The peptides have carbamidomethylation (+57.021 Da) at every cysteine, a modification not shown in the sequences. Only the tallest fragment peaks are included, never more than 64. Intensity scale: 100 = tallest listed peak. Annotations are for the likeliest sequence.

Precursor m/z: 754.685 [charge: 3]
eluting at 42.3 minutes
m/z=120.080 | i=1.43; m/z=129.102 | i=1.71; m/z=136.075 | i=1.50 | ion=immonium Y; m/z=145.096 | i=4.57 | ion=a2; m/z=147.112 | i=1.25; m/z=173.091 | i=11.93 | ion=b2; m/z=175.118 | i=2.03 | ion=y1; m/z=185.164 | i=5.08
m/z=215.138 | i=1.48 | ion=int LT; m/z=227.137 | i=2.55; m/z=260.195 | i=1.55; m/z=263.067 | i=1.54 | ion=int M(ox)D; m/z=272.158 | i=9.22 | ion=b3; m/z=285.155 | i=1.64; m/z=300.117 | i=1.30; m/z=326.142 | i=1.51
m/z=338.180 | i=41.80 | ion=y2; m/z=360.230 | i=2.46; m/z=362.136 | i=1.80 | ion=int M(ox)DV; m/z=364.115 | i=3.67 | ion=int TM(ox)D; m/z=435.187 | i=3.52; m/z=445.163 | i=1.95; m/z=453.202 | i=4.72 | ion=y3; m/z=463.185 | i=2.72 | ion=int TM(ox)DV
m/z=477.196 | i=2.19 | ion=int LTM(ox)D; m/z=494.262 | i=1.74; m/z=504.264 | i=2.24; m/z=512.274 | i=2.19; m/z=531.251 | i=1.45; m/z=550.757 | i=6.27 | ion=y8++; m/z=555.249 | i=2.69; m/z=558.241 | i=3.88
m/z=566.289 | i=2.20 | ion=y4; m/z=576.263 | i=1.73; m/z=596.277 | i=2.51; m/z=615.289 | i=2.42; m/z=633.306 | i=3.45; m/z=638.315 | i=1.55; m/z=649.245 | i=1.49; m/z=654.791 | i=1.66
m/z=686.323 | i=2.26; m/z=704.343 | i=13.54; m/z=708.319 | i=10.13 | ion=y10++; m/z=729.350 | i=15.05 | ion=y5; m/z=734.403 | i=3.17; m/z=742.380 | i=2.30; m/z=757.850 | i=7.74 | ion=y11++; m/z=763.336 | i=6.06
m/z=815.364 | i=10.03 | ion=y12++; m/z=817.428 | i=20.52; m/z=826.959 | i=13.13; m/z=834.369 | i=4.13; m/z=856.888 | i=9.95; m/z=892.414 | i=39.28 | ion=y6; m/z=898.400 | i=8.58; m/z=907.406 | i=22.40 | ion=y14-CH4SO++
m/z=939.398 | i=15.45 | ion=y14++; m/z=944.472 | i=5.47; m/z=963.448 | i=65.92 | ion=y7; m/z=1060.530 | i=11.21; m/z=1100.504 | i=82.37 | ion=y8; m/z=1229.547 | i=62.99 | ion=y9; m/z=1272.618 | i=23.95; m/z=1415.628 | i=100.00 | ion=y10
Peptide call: TAVLTM(ox)DVWEHAYYIDYR
Certainty: 99%
Mods: oxidation on M6
Calculated monoisotopic mass: 2261.0463 Da
Explained intensity: 75%
Bonds covered: 15 of 17
Protein: Superoxide dismutase (PPAR00522_LOCUS9957, A0A7S0YJF9)
Residues: 192-209
Precursor neutral mass: 2261.033 Da
Residues whose order the peaks leave open: T1-A2, T5-M6

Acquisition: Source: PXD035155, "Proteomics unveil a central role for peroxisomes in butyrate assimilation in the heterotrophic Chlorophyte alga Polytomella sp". The sample material stems from Polytomella sp. SAG 198.80. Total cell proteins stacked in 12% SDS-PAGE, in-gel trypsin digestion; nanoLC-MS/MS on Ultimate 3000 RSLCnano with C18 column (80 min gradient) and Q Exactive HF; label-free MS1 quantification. Conditions of this sample: strain: SAG 198.80; material: cells; medium: HAP medium with acetate (1 gC/L); time: exponential growth phase. Proteins were subjected to digestion with trypsin. Source instrument: Q Exactive HF.